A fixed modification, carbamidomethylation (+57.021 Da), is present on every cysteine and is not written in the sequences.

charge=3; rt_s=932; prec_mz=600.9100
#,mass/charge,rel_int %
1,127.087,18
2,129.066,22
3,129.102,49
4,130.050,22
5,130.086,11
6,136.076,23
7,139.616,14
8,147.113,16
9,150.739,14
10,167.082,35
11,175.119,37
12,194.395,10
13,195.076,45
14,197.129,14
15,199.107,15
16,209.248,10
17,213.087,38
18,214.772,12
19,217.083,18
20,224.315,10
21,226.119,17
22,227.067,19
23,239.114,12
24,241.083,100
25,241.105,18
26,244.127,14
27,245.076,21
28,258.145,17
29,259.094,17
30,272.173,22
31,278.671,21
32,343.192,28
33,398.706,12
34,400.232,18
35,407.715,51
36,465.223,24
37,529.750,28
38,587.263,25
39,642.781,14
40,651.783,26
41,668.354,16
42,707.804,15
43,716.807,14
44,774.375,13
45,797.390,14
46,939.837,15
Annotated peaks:
y1 +R: 175.119
y2 +P: 272.173
y3 +Q: 400.232
y4^2+ +R: 278.671
y5^2+ +E: 343.192
y6^2+ +E: 407.715
y7^2+ +D: 465.223
y8^2+ +E: 529.750
y9^2+ +D: 587.263
y10^2+ +E: 651.783
b2 +(pyro)-QE: 241.083
y5-17: 668.354
y6-17: 797.390
y6-18^2+: 398.706
y10-18^2+: 642.781
a2: 213.087
internal ED-28: 217.083
internal QP: 226.119
internal ED-18: 227.067
internal ED: 245.076
internal EE: 259.094
Sequence: (pyro)-QEEEEDEDEERQPR
Assignment confidence: 99%
Close rivals: none
Modifications: cyclisation to pyroglutamate on the N-terminus; Monoisotopic mass: 1799.7082 Da; Precursor mass error: -0.0 ppm; Intensity explained: 55%; Bonds covered: 11 of 13; Order not shown by the fragments: Q1-E2

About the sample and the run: Digested with trypsin. The technique used to fragment the peptides was HCD.